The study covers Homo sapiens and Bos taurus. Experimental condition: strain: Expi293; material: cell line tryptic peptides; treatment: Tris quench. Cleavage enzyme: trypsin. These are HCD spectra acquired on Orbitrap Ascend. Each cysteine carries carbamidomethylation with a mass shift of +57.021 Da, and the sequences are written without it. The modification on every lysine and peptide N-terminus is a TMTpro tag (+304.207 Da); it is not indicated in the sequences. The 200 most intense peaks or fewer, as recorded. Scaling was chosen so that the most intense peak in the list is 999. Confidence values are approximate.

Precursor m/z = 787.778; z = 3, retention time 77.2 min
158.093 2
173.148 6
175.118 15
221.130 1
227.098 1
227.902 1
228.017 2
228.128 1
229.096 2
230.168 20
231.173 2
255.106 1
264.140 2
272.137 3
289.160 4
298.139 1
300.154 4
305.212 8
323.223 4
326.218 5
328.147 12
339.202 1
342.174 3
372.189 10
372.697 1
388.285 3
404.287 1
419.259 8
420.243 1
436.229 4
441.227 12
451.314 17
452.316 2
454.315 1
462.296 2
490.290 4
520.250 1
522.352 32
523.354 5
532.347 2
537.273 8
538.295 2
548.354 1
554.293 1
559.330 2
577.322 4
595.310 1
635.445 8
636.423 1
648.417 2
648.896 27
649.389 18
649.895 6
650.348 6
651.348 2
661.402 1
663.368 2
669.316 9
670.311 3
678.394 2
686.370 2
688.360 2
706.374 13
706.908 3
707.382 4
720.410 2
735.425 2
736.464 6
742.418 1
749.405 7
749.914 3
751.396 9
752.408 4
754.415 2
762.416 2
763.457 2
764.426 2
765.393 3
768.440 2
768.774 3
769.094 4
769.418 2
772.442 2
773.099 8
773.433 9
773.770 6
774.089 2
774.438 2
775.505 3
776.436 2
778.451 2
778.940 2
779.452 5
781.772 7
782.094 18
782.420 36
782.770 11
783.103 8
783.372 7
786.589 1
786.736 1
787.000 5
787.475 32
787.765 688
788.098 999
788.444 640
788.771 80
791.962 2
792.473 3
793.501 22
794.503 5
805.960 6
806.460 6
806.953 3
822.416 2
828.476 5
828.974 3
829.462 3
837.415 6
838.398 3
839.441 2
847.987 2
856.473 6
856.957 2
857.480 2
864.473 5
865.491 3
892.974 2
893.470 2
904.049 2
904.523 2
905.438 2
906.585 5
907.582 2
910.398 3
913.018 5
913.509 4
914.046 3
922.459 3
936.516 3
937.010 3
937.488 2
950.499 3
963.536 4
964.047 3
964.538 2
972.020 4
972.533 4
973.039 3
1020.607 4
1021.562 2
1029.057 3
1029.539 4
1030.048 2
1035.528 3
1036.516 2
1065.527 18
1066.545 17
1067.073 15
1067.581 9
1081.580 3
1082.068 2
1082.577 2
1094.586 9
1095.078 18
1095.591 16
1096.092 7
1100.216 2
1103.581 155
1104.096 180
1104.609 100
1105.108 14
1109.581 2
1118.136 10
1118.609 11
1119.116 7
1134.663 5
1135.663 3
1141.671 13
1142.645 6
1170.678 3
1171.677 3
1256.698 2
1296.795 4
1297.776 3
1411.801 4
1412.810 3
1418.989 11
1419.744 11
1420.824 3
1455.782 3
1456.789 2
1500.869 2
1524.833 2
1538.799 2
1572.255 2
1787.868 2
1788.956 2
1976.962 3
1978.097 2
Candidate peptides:
1. NASEMIDKLTLTFNR: 0.90
Chemical formula: C91[13C]14H175N23[15N]4O31S | Calculated monoisotopic mass: 2360.3019 Da | Explained intensity: 50% | Bond coverage: 14 of 14 | Precursor neutral mass: 2360.312 Da | Residues the ladder does not order: none
Annotated peaks:
ion	m/z
y_1	175.118
y_2	289.160
y_3	436.229
y_4	537.273
y_5	650.348
y_6	751.396
y_7	864.473
y_8	1296.795
y_8²⁺	648.896
y_9	1411.801
y_11²⁺	828.476
y_13²⁺	936.516
y_14²⁺	972.020
b_1	419.259
b_2	490.290
b_3	577.322
b_4	706.374
b_5	837.415
b_6	950.499
b_7	1065.527
b_8²⁺	749.405
b_9²⁺	805.960
b_10²⁺	856.473
b_11²⁺	913.018
b_12²⁺	963.536
y_1-NH3	158.093
y_2-NH3	272.137
y_4-NH3	520.250
b_4-H2O	688.360
b_11-NH3²⁺	904.523
a_2	462.296
precursor-H2O³⁺	781.772
precursor-NH3³⁺	782.094
precursor³⁺	787.765
tag ion	305.212
y_5 13C	651.348
b_4 13C	707.382
precursor³⁺ 13C	788.098
b_9²⁺ 13C	806.460
y_11²⁺ 13C	828.974
y_9 13C	1412.810